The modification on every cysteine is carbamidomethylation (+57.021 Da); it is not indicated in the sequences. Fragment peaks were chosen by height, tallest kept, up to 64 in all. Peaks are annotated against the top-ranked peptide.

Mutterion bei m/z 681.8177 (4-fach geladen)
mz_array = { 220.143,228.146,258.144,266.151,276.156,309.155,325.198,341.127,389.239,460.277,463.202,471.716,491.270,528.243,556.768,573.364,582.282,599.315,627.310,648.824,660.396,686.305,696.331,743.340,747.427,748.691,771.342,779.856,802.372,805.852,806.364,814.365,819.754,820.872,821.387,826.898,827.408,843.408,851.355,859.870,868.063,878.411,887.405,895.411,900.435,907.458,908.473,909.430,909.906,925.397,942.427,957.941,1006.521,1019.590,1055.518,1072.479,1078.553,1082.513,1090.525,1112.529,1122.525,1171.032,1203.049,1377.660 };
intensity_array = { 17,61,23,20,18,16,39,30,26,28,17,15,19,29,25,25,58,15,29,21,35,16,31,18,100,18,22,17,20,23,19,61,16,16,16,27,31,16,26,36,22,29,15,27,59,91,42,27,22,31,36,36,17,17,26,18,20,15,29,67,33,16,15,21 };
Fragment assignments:
228.146 b2+
258.144 y2-H2O+
266.151 int(APP)
276.156 y2+
325.198 b3+
389.239 y3+
460.277 y4+
463.202 b8++
573.364 y5+
582.282 b5+
660.396 y6+
696.331 b6+
747.427 y7+
771.342 b13-NH3++
779.856 b13++
826.898 y14++
851.355 b14-NH3++
859.870 b14++
900.435 y15++
907.458 y8+
925.397 b8+
957.941 y16++
1006.521 y9+
Assignment: RAPPCNNDFCRLGCVCSSLALEK
Posterior probability: 99%
Calculated mass: 2723.2400 Da; Error: +0.6 ppm; Share of listed intensity explained: 46%; Cleavages seen: 16 of 22; Observed mass: 2723.242 Da; Stretches of unproven order: R1-A2, P4-C5, C10-G13, E22-K23

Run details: organism=Homo sapiens. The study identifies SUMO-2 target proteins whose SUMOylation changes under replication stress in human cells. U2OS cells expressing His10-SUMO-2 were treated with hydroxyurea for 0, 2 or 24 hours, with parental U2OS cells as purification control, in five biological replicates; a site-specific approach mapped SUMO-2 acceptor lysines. The sample: strain: U2OS; treatment: hydroxyurea; time: 2 h; extract: His10-SUMO-2 conjugate purification (denaturing). Digestion protease: trypsin. Peptide fragmentation: HCD.